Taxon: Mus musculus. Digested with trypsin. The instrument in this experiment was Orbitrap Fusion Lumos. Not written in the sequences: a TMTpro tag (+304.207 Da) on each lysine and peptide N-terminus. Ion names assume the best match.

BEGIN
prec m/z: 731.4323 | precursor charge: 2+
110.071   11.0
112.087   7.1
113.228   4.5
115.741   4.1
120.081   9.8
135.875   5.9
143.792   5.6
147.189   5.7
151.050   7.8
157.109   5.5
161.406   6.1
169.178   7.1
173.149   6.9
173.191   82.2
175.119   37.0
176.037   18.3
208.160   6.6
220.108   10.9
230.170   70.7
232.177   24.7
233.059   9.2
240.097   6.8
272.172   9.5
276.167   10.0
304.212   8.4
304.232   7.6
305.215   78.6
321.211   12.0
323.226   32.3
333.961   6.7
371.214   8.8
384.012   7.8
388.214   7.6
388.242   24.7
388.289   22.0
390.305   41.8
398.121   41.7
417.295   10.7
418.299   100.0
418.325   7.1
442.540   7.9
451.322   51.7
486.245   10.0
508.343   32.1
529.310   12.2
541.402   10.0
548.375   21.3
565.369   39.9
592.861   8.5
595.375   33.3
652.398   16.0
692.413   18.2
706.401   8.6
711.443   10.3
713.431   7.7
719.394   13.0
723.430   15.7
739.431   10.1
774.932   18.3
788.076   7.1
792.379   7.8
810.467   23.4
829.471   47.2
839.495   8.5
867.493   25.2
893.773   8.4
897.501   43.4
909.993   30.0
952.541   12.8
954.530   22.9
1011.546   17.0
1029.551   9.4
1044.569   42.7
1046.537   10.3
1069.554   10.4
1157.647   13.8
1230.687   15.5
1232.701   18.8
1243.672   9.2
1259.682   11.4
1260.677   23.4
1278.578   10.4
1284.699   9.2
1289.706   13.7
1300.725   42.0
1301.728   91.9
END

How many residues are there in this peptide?
A total of 8 residues.

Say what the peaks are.
451.322 -> y1+, 508.343 -> y2+, 595.375 -> y3+, 723.430 -> y4+, 810.467 -> y5+, 897.501 -> y6+, 1044.569 -> y7+, 418.299 -> b1+, 565.369 -> b2+, 652.398 -> b3+, 739.431 -> b4+, 867.493 -> b5+, 954.530 -> b6+, 1011.546 -> b7+, 706.401 -> y4-NH3+, 390.305 -> a1+, 711.443 -> a4+, 839.495 -> a5+, 120.081 -> F immonium, 305.215 -> tag ion

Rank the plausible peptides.
* LFSSQSGK [0.99]